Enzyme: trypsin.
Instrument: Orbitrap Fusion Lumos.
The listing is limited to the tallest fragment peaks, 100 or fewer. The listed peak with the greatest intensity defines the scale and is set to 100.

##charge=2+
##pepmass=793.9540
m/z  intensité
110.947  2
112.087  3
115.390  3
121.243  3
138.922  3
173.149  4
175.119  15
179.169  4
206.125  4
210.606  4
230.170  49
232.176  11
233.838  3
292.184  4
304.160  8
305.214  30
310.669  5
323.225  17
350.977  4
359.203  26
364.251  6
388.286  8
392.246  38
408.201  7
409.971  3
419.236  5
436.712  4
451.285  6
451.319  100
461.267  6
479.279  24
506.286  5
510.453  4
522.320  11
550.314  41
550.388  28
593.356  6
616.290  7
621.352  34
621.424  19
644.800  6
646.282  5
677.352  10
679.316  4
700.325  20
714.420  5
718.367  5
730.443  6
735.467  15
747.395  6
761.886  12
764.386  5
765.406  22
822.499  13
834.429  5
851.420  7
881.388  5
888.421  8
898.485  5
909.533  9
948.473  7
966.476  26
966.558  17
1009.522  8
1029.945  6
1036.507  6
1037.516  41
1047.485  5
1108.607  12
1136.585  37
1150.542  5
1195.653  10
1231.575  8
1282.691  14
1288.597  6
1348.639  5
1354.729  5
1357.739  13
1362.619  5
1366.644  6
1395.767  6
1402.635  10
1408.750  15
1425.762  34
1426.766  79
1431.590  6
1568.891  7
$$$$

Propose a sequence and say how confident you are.
#1 [TMTpro]-SSAAGSSNAVK[TMTpro] - firm, 99%

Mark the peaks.
- whole tag, 305.214
- a1, 364.251
- b1, 392.246
- a2, 451.285
- y1, 451.319
- b2-H2O, 461.267
- b2, 479.279
- a3, 522.320
- b3, 550.314
- y2, 550.388
- a4, 593.356
- b4, 621.352
- y3, 621.424
- y4, 735.467
- b6-H2O, 747.395
- b6, 765.406
- y5, 822.499
- b7-H2O, 834.429
- y6, 909.533
- b8-H2O, 948.473
- b8, 966.476
- y7, 966.558
- a9, 1009.522
- b9, 1037.516
- b10, 1136.585
- y10, 1195.653

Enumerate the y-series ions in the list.
y1, y2, y3, y4, y5, y6, y7 and y10.